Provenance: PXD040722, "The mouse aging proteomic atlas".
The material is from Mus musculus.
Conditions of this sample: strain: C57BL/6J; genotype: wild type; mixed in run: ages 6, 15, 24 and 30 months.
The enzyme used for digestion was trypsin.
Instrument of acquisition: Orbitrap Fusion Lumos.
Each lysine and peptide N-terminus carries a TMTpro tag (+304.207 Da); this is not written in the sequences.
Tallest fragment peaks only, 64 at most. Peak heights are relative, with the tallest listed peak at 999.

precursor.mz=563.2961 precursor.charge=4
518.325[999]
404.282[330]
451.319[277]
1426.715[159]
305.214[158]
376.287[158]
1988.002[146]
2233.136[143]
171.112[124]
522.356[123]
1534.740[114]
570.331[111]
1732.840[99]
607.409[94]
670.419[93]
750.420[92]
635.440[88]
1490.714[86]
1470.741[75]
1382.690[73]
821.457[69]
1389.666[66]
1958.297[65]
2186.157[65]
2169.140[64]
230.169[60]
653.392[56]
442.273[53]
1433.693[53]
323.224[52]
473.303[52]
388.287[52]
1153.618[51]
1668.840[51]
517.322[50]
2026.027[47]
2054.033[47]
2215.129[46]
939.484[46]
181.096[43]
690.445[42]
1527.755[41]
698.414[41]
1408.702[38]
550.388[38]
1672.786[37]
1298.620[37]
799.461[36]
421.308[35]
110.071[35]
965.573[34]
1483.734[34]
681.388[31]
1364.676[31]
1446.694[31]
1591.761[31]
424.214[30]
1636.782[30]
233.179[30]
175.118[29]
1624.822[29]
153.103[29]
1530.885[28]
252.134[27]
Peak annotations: [(451.319, "y1"), (550.388, "y2"), (607.409, "y3"), (1433.693, "y10"), (1534.740, "y11"), (1732.840, "y13"), (404.282, "b1"), (518.325, "b2"), (1298.620, "b9"), (690.445, "y4-CH4SO"), (1470.741, "y11-CH4SO"), (1668.840, "y13-CH4SO"), (698.414, "b4-H2O"), (799.461, "b5-H2O"), (1636.782, "b13-CH4SO"), (376.287, "a1"), (305.214, "intact tag")]
Candidate: VNPTTSEVQPTM[Oxidation]GVK, carrying a calcium ion in place of two protons (+37.947 Da) at an undetermined site
Reliability: 0.80
Close rivals: VNPTTSEVQP[Oxidation]TMGVK, carrying a calcium ion in place of two protons (+37.947 Da) at an undetermined site (prob. 0.10)
Too few site-determining ions to place the modification firmly.